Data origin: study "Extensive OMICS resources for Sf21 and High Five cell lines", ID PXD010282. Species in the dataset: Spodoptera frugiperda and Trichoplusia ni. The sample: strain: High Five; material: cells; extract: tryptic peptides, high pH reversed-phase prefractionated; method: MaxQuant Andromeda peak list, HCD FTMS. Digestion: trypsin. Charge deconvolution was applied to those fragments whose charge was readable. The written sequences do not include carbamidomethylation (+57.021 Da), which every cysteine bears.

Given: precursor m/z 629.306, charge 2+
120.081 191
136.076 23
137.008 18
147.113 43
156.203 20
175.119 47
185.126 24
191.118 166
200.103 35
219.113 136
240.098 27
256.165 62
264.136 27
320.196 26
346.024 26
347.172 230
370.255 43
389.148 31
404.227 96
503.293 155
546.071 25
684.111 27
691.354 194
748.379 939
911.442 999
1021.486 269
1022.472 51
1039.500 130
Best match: FAQYGGMVQTR
Confidence in the match: very strong
Mods: none; Formula: C55H84N16O16S; Calculated mass: 1256.5972 Da; Explained intensity: 90%; Protein: U7 snRNA-associated Sm-like protein LSm11 (LOC113493688, A0A7E5VGP7); Taxon: Trichoplusia ni; Neutral mass: 1256.597 Da; Stretches of unproven order: F1-A2, G6-M7, Q9-T10
Identified fragments: 120.081 [imm F], 136.076 [imm Y], 175.119 [y1], 191.118 [a2], 200.103 [int AQ], 219.113 [b2], 347.172 [b3], 404.227 [y3], 503.293 [y4], 691.354 [y6], 748.379 [y7], 911.442 [y8], 1021.486 [y9-H2O], 1022.472 [y9-NH3], 1039.500 [y9]